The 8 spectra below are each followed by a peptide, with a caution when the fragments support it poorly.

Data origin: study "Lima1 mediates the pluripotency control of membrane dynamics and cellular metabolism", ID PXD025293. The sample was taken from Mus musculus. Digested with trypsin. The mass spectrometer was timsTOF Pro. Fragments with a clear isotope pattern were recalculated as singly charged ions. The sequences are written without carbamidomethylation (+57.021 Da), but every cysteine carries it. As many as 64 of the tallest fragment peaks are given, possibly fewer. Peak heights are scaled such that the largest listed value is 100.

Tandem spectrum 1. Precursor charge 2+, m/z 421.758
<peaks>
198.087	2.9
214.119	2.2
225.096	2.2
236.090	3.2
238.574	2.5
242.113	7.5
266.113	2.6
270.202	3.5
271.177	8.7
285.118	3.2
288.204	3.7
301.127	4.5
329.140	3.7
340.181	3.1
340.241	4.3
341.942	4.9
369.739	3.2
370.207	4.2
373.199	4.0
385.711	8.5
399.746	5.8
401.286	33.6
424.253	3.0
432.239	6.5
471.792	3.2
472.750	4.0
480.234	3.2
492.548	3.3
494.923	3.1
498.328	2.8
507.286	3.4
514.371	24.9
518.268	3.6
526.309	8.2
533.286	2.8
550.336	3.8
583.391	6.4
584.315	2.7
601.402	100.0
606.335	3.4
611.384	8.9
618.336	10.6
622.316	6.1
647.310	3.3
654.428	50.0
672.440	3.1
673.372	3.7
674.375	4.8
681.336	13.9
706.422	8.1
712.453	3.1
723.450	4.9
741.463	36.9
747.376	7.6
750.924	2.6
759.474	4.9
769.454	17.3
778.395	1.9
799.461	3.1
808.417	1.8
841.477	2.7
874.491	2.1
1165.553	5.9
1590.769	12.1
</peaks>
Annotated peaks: 288.20 (y2), 401.29 (y3), 514.37 (y4), 601.40 (y5), 672.44 (y6), 741.46 (y7), 242.11 (b3), 329.14 (b4), 271.18 (y2-NH3), 583.39 (y5-H2O), 654.43 (y6-H2O), 723.45 (y7-H2O), 214.12 (a3)
Putative peptide: TS[-18.0106]ASIILR
ID confidence: toss-up
Other contenders: TSAS[-18.0106]IILR - long shot

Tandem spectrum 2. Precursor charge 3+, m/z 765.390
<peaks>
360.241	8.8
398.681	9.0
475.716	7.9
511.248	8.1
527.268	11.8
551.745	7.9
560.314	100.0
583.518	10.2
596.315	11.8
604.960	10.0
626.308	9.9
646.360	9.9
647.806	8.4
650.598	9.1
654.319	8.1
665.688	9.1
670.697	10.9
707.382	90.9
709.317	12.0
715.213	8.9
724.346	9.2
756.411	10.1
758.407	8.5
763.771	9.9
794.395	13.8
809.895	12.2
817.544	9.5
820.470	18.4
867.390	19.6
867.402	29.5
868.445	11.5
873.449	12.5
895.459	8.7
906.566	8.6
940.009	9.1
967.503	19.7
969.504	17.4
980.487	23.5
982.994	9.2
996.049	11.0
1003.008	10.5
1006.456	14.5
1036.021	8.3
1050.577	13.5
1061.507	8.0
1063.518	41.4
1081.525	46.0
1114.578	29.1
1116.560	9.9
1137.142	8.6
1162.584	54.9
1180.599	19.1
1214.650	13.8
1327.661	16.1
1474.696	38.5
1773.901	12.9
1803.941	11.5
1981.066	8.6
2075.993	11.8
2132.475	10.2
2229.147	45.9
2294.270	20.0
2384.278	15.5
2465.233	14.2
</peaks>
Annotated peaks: 560.31 (y6), 707.38 (y7), 820.47 (y8), 967.50 (y9), 1114.58 (y10), 709.32 (b7), 398.68 (b8^2), 867.39 (b9), 980.49 (b10), 1081.53 (b11), 1180.60 (b12), 1327.66 (b13), 1474.70 (b14), 794.40 (b15^2), 1050.58 (y10-CH4SO), 1063.52 (b11-H2O), 1162.58 (b12-H2O)
Putative peptide: N[+0.9840]GHTGQLSAITVFM[+15.9949]LFGGSLAR
ID confidence: very likely
Intensity explained: 51%
Residues whose order the peaks leave open: N1-L7, G17-R22

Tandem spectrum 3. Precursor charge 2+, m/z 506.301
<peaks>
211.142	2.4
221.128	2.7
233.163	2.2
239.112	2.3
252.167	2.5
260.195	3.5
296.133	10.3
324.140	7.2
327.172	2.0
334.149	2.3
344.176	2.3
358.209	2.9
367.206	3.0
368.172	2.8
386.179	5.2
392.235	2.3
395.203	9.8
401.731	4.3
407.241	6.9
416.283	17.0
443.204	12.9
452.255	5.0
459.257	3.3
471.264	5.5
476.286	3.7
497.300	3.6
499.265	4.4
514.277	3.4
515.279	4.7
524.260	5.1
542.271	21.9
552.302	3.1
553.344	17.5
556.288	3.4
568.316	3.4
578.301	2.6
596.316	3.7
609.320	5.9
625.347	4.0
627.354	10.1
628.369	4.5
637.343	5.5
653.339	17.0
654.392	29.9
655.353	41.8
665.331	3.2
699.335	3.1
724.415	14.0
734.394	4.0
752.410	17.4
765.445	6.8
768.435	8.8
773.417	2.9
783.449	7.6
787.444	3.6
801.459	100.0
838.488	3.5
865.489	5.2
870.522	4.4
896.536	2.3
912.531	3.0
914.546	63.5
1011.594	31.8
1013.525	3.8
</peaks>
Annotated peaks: 260.20 (y2), 416.28 (y4), 553.34 (y5), 654.39 (y6), 801.46 (y7), 914.55 (y8), 211.14 (b2), 358.21 (b3), 459.26 (b4), 596.32 (b5), 653.34 (b6), 327.17 (b6^2), 752.41 (b7), 865.49 (b8), 783.45 (y7-H2O), 392.24 (y7-H2O^2), 896.54 (y8-H2O), 578.30 (b5-H2O), 734.39 (b7-H2O), 625.35 (a6), 724.42 (a7), 497.30 (precursor-H2O^2), 1011.59 (precursor), 239.11 (internal TH), 296.13 (internal THG), 368.17 (internal FTH-H2O), 386.18 (internal FTH), 395.20 (internal THGV), 407.24 (internal HGVI), 443.20 (internal FTHG), 499.27 (internal LFTH)
Putative peptide: PLFTHGVIK
ID confidence: near certain
Intensity explained: 68%
Residues whose order the peaks leave open: none

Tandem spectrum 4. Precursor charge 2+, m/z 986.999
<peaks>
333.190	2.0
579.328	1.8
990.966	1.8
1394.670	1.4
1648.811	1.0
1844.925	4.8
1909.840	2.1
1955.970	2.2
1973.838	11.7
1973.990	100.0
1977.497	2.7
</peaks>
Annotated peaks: 333.19 (y2), 579.33 (y4), 1648.81 (y13), 1844.93 (y15), 1394.67 (b13)
Putative peptide: GAPVEVTHNFQVDFVWK
ID confidence: very likely
Intensity explained: 8%
Residues whose order the peaks leave open: G1-A2, P3-V4, E5-D13, F14-V15, W16-K17

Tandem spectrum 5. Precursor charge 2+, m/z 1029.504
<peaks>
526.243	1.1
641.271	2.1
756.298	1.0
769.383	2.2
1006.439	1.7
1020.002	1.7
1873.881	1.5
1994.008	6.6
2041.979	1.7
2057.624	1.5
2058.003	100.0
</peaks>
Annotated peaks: 526.24 (y4), 641.27 (y5), 756.30 (y6), 1006.44 (y8), 1873.88 (y16), 769.38 (b7), 2058.00 (precursor)
Putative peptide: ALNQDQVIAVHIDN[+0.9840]GFM[+15.9949]R
ID confidence: very likely
Intensity explained: 90%
Residues whose order the peaks leave open: A1-L2, N3-V7, I8-V10, H11-I12, G15-R18

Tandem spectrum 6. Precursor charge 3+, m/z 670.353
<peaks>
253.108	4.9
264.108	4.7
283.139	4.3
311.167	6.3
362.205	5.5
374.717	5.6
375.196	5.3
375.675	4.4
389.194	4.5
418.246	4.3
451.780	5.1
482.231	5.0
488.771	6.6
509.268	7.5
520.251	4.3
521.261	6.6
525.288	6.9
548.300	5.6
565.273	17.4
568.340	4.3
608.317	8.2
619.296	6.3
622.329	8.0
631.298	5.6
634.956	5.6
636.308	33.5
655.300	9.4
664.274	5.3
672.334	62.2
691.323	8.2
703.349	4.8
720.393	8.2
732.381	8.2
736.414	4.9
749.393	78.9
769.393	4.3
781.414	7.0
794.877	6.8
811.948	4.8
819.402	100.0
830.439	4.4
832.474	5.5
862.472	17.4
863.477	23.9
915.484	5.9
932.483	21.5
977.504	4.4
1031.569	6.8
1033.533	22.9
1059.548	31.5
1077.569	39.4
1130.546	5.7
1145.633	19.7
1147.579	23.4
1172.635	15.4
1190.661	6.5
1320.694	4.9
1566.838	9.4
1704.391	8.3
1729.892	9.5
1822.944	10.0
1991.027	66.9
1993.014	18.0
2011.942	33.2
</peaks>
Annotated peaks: 362.21 (y3), 509.27 (y4), 672.33 (y5), 819.40 (y6), 932.48 (y7), 1033.53 (y8), 1147.58 (y9), 565.27 (b6), 283.14 (b6^2), 636.31 (b7), 749.39 (b8), 375.20 (b8^2), 862.47 (b9), 488.77 (b10^2), 1077.57 (b11), 1190.66 (b12), 655.30 (y5-NH3), 1130.55 (y9-NH3), 622.33 (y10-NH3^2), 811.95 (y14-H2O^2), 264.11 (b3-H2O), 1059.55 (b11-H2O), 1172.64 (b12-H2O), 1320.69 (b13-NH3), 608.32 (a7)
Putative peptide: GSHSPVALLNTLFYFNTK
ID confidence: near certain
Intensity explained: 60%
Residues whose order the peaks leave open: G1-V6, N16-K18

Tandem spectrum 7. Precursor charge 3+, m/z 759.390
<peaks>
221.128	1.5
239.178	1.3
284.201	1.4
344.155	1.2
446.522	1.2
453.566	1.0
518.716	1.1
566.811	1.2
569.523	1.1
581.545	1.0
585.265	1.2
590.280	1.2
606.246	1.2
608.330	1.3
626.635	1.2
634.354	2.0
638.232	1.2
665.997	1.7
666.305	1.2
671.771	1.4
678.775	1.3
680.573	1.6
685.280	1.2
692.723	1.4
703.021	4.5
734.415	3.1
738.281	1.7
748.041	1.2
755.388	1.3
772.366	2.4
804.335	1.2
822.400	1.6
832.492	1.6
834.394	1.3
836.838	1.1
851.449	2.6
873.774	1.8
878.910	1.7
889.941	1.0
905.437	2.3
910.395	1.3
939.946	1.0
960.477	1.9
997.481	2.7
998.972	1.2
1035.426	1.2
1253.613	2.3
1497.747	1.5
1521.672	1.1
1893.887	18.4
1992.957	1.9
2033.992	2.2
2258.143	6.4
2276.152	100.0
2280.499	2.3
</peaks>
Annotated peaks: 634.35 (y5), 832.49 (y7), 566.81 (y9^2), 1497.75 (y13), 878.91 (y16^2), 1893.89 (y17), 1992.96 (y18), 284.20 (b3), 772.37 (b15^2), 2276.15 (precursor)
Putative peptide: AVLVHSGDNHGGHYVVYLNPK
ID confidence: very likely
Intensity explained: 64%
Residues whose order the peaks leave open: A1-L3, S6-D8, N9-G12, H13-Y14, Y17-K21

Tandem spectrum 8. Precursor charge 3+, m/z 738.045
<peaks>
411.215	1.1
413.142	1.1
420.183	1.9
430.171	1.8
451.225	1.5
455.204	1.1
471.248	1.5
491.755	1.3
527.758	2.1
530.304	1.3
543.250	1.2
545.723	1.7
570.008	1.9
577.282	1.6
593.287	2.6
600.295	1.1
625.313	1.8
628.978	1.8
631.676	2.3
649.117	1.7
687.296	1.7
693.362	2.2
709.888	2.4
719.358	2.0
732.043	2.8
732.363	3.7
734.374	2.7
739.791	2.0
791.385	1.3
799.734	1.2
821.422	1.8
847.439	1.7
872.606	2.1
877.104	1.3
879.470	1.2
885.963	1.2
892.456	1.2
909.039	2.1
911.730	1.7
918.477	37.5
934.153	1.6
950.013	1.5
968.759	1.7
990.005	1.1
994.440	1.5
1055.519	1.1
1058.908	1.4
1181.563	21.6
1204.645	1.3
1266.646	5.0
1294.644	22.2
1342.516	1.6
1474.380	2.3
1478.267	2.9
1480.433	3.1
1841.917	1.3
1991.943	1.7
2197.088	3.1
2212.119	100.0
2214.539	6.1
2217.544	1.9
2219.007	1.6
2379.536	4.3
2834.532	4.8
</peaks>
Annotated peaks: 530.30 (y4), 693.36 (y5), 821.42 (y6), 411.22 (y6^2), 918.48 (y7), 1181.56 (b9), 1294.64 (b10), 451.23 (y7-NH3^2), 1266.65 (a10), 732.04 (precursor-H2O^3), 732.36 (precursor-NH3^3), 2212.12 (precursor), 420.18 (internal QYQ)
Putative peptide: HPWIVHWD[-18.0106]QLPQYQLNR
ID confidence: long shot